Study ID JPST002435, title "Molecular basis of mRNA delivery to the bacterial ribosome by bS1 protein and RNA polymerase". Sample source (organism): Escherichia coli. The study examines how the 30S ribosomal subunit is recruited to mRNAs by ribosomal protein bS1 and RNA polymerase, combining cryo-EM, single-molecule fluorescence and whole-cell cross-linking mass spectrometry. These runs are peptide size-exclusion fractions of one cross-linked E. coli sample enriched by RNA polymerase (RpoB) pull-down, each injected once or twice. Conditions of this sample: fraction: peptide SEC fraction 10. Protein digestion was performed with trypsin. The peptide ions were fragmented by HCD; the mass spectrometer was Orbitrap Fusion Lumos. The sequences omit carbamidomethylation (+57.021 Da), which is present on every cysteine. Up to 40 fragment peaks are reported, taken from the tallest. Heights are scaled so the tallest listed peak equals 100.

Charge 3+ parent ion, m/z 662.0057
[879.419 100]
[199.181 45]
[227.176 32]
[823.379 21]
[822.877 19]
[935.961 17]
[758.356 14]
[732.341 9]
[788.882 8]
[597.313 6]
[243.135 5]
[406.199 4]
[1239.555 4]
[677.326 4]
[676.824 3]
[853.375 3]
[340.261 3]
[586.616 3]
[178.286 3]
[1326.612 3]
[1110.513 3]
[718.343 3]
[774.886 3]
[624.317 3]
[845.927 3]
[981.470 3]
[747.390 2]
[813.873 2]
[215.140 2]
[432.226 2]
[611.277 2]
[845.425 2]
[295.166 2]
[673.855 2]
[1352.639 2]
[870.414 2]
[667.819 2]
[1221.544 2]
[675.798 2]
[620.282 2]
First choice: LLLEYLEEKYEEHLY
Confidence: confident, 99%
Modified residues: none; Formula: C94H138N18O29; Calculated monoisotopic mass: 1982.9877 Da; Bonds covered: 11 of 14; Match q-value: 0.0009; From protein: Glutathione S-transferase class-mu 26 kDa isozyme (P08515); Protein positions: 19-33; Observed mass: 1982.995 Da; Termini: one end was not made by the enzyme; Residues whose order the peaks leave open: Y10-E12, L14-Y15
Fragment assignments: 879.419 y13(2+) | 199.181 a2 | 227.176 b2 | 823.379 y12(2+)+i | 822.877 y12(2+) | 935.961 y14(2+) | 758.356 y11(2+) | 243.135 int. LE | 406.199 int. LEY | 1239.555 y9 | 677.326 y10(2+)+i | 676.824 y10(2+) | 853.375 y6 | 340.261 b3 | 586.616 y13(3+) | 1110.513 y8 | 845.927 b13(2+)+i | 981.470 y7 | 813.873 y12-H2O(2+) | 215.140 int. LE-CO | 432.226 y3 | 611.277 y9-H2O(2+) | 845.425 b13(2+) | 295.166 y2 | 1352.639 y10 | 870.414 y13-H2O(2+) | 667.819 y10-H2O(2+) | 1221.544 y9-H2O | 620.282 y9(2+)